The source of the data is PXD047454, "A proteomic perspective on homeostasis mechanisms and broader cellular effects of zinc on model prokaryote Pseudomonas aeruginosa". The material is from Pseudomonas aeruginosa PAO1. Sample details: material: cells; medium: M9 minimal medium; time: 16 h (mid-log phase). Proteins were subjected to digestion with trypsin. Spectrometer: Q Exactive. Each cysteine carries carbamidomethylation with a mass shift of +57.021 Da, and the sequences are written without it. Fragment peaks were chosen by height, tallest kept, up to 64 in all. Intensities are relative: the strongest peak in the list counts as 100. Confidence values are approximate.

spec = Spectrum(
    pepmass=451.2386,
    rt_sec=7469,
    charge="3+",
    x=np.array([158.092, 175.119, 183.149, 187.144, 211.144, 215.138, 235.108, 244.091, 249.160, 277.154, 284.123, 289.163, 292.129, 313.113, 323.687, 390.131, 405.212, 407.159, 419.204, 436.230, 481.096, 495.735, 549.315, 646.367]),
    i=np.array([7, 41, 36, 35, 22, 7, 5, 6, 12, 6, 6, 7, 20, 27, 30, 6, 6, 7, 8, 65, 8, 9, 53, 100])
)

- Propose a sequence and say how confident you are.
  {"LYQDSVPLFNR": 0.99}

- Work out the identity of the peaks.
  646.367 = y5; 436.230 = y3; 549.315 = y4; 175.119 = y1; 183.149 = int. PL-CO; 323.687 = y5++; 211.144 = int. PL; 292.129 = int. YQ; 249.160 = a2; 419.204 = y3-NH3; 158.092 = y1-NH3; 289.163 = y2; 407.159 = int. YQD; 405.212 = b3; 277.154 = b2; 244.091 = int. QD